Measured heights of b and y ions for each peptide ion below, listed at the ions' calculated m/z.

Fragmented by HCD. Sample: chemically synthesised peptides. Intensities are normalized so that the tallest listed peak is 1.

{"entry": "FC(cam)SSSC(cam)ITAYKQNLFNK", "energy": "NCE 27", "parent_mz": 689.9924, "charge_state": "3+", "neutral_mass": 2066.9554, "moz": [147.113,261.156,261.158,308.106,395.138,408.224,613.830,750.387,763.410,774.334,793.903,837.419,880.935,891.505,960.951,1054.568,1125.605,1226.653], "relInt": [0.08,0.03,0.03,0.23,0.02,0.03,0.05,0.03,0.02,0.02,0.03,0.17,1.00,0.02,0.18,0.03,0.02,0.03], "ion": ["y1","y2","y4²⁺","b2","b3","y3","y10²⁺","y12²⁺","y6","b13²⁺","y13²⁺","y14²⁺","y15²⁺","y7","y16²⁺","y8","y9","y10"]}

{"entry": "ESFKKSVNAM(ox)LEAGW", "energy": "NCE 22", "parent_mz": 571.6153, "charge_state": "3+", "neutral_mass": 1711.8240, "moz": [205.097,217.082,262.119,333.156,364.150,460.745,462.198,492.245,569.782,626.324,690.845,726.364,754.874,792.398], "relInt": [0.97,0.02,0.80,0.13,0.01,0.01,0.02,0.01,0.05,0.10,0.40,0.59,1.00,0.02], "ion": ["y1","b2","y2","y3","b3","b8²⁺","y4","b4","b10²⁺","b11²⁺","b12²⁺","b13²⁺","b14²⁺","y14²⁺"]}

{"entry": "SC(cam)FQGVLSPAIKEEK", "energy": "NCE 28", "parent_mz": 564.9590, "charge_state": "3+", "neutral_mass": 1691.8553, "moz": [147.113,248.070,395.138,407.737,451.253,507.795,533.293,557.329,580.218,585.840,646.377,649.869,679.287,723.404,792.371,803.419,814.467,901.499,1014.583,1170.673], "relInt": [0.12,0.62,0.09,0.25,0.14,0.12,0.10,0.06,0.05,0.45,0.09,0.26,0.08,1.00,0.04,0.05,0.37,0.21,0.20,0.13], "ion": ["y1","b2","b3","y7²⁺","y8²⁺","y9²⁺","y4","y10²⁺","b5","y11²⁺","y5","y12²⁺","b6","y13²⁺","b7","y14²⁺","y7","y8","y9","y11"]}

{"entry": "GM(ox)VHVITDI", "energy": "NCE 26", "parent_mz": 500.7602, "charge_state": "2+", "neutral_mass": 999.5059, "moz": [132.102,205.064,247.129,327.176,348.177,377.699,435.213,441.191,540.260,653.344,697.388,754.392,796.456,869.419], "relInt": [0.52,0.05,0.44,0.04,0.13,0.04,0.12,0.11,0.31,0.49,0.02,0.34,0.02,1.00], "ion": ["y1","b2","y2","b6²⁺","y3","b7²⁺","b8²⁺","b4","b5","b6","y6","b7","y7","b8"]}

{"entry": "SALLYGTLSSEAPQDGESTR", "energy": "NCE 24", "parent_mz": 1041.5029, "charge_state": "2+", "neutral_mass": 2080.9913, "moz": [159.076,175.119,272.160,276.167,363.199,385.245,492.241,548.308,549.263,605.329,664.290,706.377,792.348,819.461,849.384,889.401,905.926,906.493,960.438,1089.481,1122.568,1176.513,1193.605,1263.545,1376.629,1477.677,1534.698,1697.761], "relInt": [0.02,0.05,0.45,0.04,0.12,0.33,0.05,0.19,0.21,0.06,0.06,0.14,0.03,0.13,0.10,1.00,0.06,0.10,0.48,0.20,0.04,0.34,0.11,0.63,0.16,0.13,0.37,0.13], "ion": ["b2","y1","b3","y2","y3","b4","y4","b5","y5","b6","y6","b7","y7","b8","y16²⁺","y8","y17²⁺","b9","y9","y10","b11","y11","b12","y12","y13","y14","y15","y16"]}

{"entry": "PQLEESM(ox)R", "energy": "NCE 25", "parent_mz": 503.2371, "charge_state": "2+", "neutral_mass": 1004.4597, "moz": [175.119,226.119,322.154,334.139,339.203,390.681,409.186,454.711,468.245,538.229,597.288,667.272,684.320,780.356,831.355,908.414], "relInt": [0.03,0.86,0.01,0.01,0.21,0.01,0.10,0.10,0.08,0.15,0.04,0.35,0.01,1.00,0.01,0.18], "ion": ["y1","b2","y2","y5²⁺","b3","y6²⁺","y3","y7²⁺","b4","y4","b5","y5","b6","y6","b7","y7"]}

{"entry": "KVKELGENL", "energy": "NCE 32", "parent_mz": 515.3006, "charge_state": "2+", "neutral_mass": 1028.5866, "moz": [132.102,228.171,246.145,356.266,392.732,449.753,485.308,545.293,598.392,655.414,784.456,802.430,898.499,901.499], "relInt": [0.41,0.21,0.62,0.16,0.18,0.51,0.18,0.10,0.37,0.16,1.00,0.58,0.54,0.31], "ion": ["y1","b2","y2","b3","b7²⁺","b8²⁺","b4","y5","b5","b6","b7","y7","b8","y8"]}

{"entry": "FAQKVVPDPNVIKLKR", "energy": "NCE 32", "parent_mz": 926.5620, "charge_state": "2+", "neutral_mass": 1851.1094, "moz": [175.119,219.113,303.214,347.171,416.298,475.266,484.324,544.393,574.335,590.364,639.898,657.477,673.403,753.480,756.545,770.456,817.509,885.483,967.641,1082.668,1179.721,1278.789,1377.858,1505.953], "relInt": [0.11,0.10,0.02,0.31,0.02,0.19,0.02,0.03,0.58,0.02,0.02,0.03,0.43,0.04,0.01,0.01,0.02,0.06,1.00,0.03,0.96,0.36,0.18,0.03], "ion": ["y1","b2","y2","b3","y3","b4","y8²⁺","y4","b5","y10²⁺","y11²⁺","y5","b6","y13²⁺","y6","b7","y14²⁺","b8","y8","y9","y10","y11","y12","y13"]}

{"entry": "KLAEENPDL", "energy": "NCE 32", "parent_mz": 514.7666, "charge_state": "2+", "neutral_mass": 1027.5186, "moz": [132.102,242.186,247.129,313.223,343.179,344.182,442.266,571.309,685.352,782.404,897.431,900.431], "relInt": [0.32,0.05,0.06,0.09,0.02,0.48,0.10,0.23,1.00,0.02,0.49,0.07], "ion": ["y1","b2","y2","b3","b6²⁺","y3","b4","b5","b6","b7","b8","y8"]}